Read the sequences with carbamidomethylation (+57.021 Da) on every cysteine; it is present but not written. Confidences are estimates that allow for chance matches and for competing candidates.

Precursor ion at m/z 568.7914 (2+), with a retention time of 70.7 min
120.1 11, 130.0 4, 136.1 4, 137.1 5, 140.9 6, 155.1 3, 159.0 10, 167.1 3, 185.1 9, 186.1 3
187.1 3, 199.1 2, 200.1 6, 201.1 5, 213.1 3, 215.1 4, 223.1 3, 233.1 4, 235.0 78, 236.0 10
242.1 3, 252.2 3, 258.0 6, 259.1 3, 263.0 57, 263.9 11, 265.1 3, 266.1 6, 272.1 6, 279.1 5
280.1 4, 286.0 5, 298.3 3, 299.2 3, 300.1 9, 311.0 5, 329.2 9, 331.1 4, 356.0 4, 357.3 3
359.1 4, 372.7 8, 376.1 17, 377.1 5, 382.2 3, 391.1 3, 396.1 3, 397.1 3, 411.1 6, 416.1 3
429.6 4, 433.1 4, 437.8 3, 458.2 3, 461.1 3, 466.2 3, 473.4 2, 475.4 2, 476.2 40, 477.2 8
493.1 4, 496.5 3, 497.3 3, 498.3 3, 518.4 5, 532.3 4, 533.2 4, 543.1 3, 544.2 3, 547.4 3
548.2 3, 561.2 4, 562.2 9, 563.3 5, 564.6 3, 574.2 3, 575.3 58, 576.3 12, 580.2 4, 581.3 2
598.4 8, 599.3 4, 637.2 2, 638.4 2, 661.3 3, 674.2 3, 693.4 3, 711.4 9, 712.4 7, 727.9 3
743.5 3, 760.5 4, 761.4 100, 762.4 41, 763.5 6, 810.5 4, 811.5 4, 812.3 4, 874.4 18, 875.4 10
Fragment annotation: 185.1 y1, 242.1 y2, 329.2 y3, 476.2 y4, 575.3 y5, 761.4 y6, 874.4 y7, 263.0 b2, 376.1 b3, 562.2 b4, 661.3 b5, 167.1 y1-H2O, 458.2 y4-H2O, 544.2 b4-H2O, 235.0 a2, 120.1 immonium F, 159.0 immonium W, 377.1 b3 isotope, 477.2 y4 isotope, 576.3 y5 isotope, 762.4 y6 isotope, 875.4 y7 isotope
What it could be:
- DFIWVFSGR[Label:13C(6)15N(4)] (confidence 99%)
PTMs: a heavy SILAC label on R9
Molecular formula: C49[13C]6H75N9[15N]4O13
Error: -0.7 ppm
Matched intensity: 61%
Organism: Saccharomyces cerevisiae
Measured neutral mass: 1135.568 Da

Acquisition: Source species: Saccharomyces cerevisiae. The proteins had been digested by trypsin. Spectra were recorded on Orbitrap Fusion using HCD fragmentation. MS2 resolution: low (0.5 m/z tolerance).